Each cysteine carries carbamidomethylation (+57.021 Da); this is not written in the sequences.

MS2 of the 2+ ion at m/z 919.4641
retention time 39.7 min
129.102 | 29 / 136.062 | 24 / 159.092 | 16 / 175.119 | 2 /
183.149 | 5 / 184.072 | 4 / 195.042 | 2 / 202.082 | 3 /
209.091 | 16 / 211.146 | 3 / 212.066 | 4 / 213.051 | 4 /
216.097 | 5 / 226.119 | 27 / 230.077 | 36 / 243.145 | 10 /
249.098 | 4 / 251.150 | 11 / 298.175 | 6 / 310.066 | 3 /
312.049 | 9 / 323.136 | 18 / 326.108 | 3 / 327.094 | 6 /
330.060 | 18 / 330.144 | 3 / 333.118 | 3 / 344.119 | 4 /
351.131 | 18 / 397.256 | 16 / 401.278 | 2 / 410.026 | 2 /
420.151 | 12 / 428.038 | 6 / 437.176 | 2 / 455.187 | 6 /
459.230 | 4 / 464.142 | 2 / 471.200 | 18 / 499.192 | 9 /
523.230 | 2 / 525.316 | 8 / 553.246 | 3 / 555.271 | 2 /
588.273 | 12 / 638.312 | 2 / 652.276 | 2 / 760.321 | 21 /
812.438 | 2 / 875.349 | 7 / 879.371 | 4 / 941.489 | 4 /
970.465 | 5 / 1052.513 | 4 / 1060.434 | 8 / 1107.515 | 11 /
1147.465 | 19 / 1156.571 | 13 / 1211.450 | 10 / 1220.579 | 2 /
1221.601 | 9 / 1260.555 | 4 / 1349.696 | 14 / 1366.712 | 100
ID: NDNKPLSQETWQHLK
Chance of being right: 99%
Chemical formula: C80H124N24O26; Mass error: +1.0 ppm; Intensity explained: 43%; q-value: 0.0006; Observed mass: 1836.914 Da; Order not fixed by the main ion series: N1-D2, P5-L6, S7-Q8, T10-W11, H13-K15
Fragment assignments:
397.256  y3
525.316  y4
812.438  y6
941.489  y7
1156.571  y9
1366.712  y11
230.077  b2
344.119  b3
129.102  y1-H2O
1052.513  y8-NH3
1349.696  y11-NH3
212.066  b2-H2O
213.051  b2-NH3
326.108  b3-H2O
327.094  b3-NH3
455.187  b4-NH3
555.271  b10-H2O^2
202.082  a2
298.175  internal PLS
159.092  W immonium

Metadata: Phosphopeptide enrichment by HAMMOC; proteomics LC-MS/MS processed with MaxQuant. Proteins were proteolysed with trypsin.